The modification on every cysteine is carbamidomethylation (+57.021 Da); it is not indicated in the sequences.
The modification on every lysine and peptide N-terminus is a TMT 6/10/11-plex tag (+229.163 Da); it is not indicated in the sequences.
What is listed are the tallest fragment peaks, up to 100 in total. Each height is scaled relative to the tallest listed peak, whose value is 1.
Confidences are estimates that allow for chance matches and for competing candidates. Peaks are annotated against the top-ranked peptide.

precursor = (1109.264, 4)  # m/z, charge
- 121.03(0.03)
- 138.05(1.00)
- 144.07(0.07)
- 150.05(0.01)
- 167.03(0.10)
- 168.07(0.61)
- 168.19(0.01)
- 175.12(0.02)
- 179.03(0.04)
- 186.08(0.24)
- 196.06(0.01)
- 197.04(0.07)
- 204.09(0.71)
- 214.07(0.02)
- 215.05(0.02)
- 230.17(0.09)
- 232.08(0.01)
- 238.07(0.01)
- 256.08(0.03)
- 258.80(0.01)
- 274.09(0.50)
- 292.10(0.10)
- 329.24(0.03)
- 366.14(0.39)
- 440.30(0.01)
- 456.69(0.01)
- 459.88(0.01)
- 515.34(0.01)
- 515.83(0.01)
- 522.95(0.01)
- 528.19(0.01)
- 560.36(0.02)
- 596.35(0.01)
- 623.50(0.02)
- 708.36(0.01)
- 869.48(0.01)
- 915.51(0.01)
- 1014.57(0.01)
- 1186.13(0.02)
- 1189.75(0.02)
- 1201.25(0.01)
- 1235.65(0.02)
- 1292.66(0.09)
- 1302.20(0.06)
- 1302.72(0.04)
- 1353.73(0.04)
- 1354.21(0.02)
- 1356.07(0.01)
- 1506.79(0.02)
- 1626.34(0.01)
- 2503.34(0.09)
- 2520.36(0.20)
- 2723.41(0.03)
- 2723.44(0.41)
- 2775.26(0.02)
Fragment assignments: ox HexNAc fragment 138.05, ox HexNAc fragment 144.07, ox HexNAc-2H2O 168.07, y1 175.12, ox HexNAc-H2O 186.08, ox HexNAc 204.09, tag ion 230.17, ox NeuAc-H2O 274.09, ox NeuAc 292.10, b1 329.24, ox HexHexNAc 366.14, b3 515.34, ox Hex2HexNAc 528.19, b7 915.51, b8 1014.57, y10 1235.65, y11 1292.66, y13 1506.79, Y0 2520.36, Y1 2723.44
Plausible peptides:
1) VSVNTAN[+1913.6770]VTLGPQLMEVTVYR (0.90)
Mods: an N-glycan of composition HexNAc4Hex5NeuAc1 on N7 | Formula: C181[13C]4H306N33[15N]O87S | Share of listed intensity explained: 84% | Backbone bonds with an ion: 7 of 20 | Protein match: Transmembrane glycoprotein NMB (GPNMB, Q14956) | Taxon: Homo sapiens

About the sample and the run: The specimen is from Homo sapiens. Recorded for this sample: strain: hiPSC-derived retinal pigment epithelium (from IMR-90 fibroblast iPSCs); material: cells. Enzymatic digestion was performed using trypsin. MS/MS acquired on Q Exactive. Where isotope peaks gave a fragment's charge, it was converted to its singly charged m/z.